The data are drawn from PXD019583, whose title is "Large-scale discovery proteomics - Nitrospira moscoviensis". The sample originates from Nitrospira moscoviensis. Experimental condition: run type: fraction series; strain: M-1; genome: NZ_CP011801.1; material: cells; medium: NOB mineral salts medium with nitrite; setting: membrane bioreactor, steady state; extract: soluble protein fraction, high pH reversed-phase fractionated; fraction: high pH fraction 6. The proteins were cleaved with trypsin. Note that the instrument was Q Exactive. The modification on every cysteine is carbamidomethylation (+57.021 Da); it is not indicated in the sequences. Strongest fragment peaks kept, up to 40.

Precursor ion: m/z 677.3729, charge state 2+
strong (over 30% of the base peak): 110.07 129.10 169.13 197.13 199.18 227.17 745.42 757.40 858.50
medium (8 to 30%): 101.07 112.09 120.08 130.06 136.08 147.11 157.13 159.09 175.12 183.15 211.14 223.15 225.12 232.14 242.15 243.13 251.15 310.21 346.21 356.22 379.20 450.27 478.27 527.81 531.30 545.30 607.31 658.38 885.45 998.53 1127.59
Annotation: 175.12 [y1 +R], 232.14 [y2 +G], 531.30 [y4 +WI], 757.40 [y6 +PE], 379.20 [y6(2+)], 885.45 [y7 +Q], 998.53 [y8 +L], 1127.59 [y9 +E], 227.17 [b2 +LL], 356.22 [b3 +E], 199.18 [a2], 101.07 [imm. Q], 112.09 [imm. R-NH3], 159.09 [imm. W]
Suggested sequence: LLELQPEWIGR
Reliability: 90%
Chemical formula: C63H100N16O17; Calculated monoisotopic mass: 1352.7452 Da; Mass error: -10.3 ppm; Share of listed intensity explained: 35%; Bond coverage: 7 of 10; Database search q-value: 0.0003; From protein: Alpha,alpha-trehalose-phosphate synthase (UDP-forming) (NITMOv2_2494, A0A0K2GE99); Protein positions: 553-563; Order not shown by the fragments: P6-E7, W8-I9